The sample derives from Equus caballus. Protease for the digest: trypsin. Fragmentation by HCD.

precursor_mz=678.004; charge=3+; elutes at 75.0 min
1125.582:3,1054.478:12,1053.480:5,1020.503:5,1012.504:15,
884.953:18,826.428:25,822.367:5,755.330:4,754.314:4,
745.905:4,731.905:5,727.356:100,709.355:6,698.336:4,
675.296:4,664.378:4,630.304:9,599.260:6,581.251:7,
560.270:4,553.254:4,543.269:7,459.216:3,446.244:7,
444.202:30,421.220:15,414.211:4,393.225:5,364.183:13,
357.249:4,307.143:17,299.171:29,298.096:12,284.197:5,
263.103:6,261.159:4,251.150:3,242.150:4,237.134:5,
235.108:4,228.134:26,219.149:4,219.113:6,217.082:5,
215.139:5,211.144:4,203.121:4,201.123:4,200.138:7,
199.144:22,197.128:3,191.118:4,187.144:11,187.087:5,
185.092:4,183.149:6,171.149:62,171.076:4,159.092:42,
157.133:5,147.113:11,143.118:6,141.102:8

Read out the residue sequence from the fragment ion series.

The 3+ precursor at m/z 678.004 corresponds to a neutral mass of 2030.990 Da.

The y ions, taken from the C-terminus, build up from water plus a proton (19.018):
y1 147.113: +128.095 = K
y2 307.143: +160.030 = C(+57.02)
y3 444.202: +137.059 = H
y4 543.269: +99.067 = V
y5 630.304: +87.035 = S
y6 727.356: +97.052 = P
y7 826.428: +99.072 = V
y8 1012.504: +186.076 = W
y9 1125.582: +113.078 = L/I
From the final y ion to the whole peptide (MH+): 906.42 = unidentified residues

b series, N-terminal end first, starting from the mass of a proton (1.007):
b2 199.144: +198.137 = maybe V + V
b 1020.503: +821.359 = unidentified residues

From b 199.144, y 1125.582 and the neutral mass: 708.28 = unidentified residues

The steps fix [198.137 Da][708.28 Da]LWVPSVHC[Carbamidomethyl]K, where a mass stands for residues that they leave open. L = Leu or Ile.

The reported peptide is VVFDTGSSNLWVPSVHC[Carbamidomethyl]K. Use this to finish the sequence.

198.137 Da is VV, whose residues add up to 198.137.
708.28 Da is FDTGSSN, whose residues add up to 708.271.
Total: 2030.988 Da calculated, 2030.990 Da from the precursor.

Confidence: confident
Annotation:
147.113  y1
159.092  immonium W
171.149  a2
185.092  internal PS
197.128  internal VP
199.144  b2
200.138  internal NL-28
217.082  internal DT
228.134  internal NL
235.108  internal FD-28
237.134  internal VH
263.103  internal FD
298.096  internal HC[Carbamidomethyl]
307.143  y2
364.183  y6^2
414.211  internal NLW
421.220  internal PSVH
444.202  y3
543.269  y4
581.251  internal PSVHC[Carbamidomethyl]
630.304  y5
727.356  y6
826.428  y7
1012.504  y8
1020.503  b10
1125.582  y9